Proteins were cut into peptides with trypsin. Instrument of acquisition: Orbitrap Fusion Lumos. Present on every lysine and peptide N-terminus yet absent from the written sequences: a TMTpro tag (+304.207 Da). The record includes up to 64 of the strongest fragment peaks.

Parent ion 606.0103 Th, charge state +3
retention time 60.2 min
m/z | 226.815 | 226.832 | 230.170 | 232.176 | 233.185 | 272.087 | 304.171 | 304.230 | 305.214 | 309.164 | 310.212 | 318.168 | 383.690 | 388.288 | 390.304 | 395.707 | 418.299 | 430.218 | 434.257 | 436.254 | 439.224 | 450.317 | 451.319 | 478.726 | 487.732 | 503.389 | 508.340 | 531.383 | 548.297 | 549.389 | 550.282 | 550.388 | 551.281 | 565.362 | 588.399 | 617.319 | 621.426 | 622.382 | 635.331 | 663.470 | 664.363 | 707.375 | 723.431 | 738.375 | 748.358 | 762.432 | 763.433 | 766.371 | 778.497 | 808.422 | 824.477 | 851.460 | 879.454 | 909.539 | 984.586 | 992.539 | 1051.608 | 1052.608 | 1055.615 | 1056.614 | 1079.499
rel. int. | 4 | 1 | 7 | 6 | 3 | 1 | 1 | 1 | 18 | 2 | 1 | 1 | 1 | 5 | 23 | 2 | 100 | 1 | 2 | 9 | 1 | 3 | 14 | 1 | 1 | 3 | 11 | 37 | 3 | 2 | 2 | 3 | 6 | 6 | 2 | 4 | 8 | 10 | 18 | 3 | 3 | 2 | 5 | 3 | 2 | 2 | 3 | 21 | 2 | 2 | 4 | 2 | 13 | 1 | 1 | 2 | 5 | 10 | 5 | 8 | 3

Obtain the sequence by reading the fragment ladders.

With a charge of 3+, the precursor at m/z 606.0103 amounts to 1815.009 Da as a neutral molecule.

For the y series, read from the C-terminus and start from water plus a proton (19.018):
y1 451.319: +432.301 = K(+304.21)
y2 565.362: +114.043 = N
y3 622.382: +57.020 = G
y4 723.431: +101.049 = T
y5 824.477: +101.046 = T
What is left from the last y ion to MH+: 991.54 = a stretch that the mass alone does not identify

Series: b; read from: N-terminus; start: a proton (1.007):
b1 434.257: +433.250 = E with the terminal +304.21
b2 548.297: +114.040 = N
b3 635.331: +87.034 = S
b4 766.371: +131.040 = M
b5 879.454: +113.083 = L/I
b6 992.539: +113.085 = L/I

So the match is ENSMLLTTGNK, and its mass works out to 1815.006 Da. The steps do not tell L from I, so the letters chosen there are not shown by the ladders.

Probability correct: 99%
Assigned peaks: 305.214 intact tag | 434.257 b1 | 451.319 y1 | 548.297 b2 | 565.362 y2 | 617.319 b3-18 | 622.382 y3 | 635.331 b3 | 723.431 y4 | 738.375 a4 | 748.358 b4-18 | 766.371 b4 | 824.477 y5 | 851.460 a5 | 879.454 b5 | 992.539 b6